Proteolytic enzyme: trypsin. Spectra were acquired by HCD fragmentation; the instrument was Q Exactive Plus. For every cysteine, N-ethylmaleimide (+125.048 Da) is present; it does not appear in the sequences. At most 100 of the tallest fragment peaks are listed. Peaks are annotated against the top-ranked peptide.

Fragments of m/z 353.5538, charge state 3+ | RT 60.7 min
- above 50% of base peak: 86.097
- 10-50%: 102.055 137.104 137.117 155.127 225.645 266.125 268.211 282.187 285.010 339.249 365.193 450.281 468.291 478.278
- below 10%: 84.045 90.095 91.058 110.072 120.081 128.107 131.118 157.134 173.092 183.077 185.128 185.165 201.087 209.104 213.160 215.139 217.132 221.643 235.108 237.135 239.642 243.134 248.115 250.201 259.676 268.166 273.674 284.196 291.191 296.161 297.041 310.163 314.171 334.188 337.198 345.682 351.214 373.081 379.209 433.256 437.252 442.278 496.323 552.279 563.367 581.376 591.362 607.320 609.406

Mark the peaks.
84.045 imm(E-18), 86.097 imm(L/I), 102.055 imm(E), 110.072 imm(H), 137.117 y1-18, 155.127 y1, 157.134 AL-28 internal, 173.092 EA-28 internal, 183.077 EA-18 internal, 185.128 AL internal, 185.165 VL-28 internal, 201.087 EA internal, 209.104 AH internal, 213.160 VL internal, 215.139 IE-28 internal, 225.645 y4-18^2+, 237.135 HV internal, 239.642 b5^2+, 243.134 IE internal, 248.115 b3-18, 250.201 y2-18, 266.125 b3, 268.211 y2, 282.187 y5-18^2+, 291.191 y5^2+, 296.161 IEA-18 internal, 314.171 IEA internal, 337.198 a4, 339.249 y3, 365.193 b4, 450.281 y4-18, 468.291 y4, 478.278 b5, 563.367 y5-18, 581.376 y5, 591.362 b6

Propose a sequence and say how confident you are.
GAHVLIEALK[+8.0142] [confident]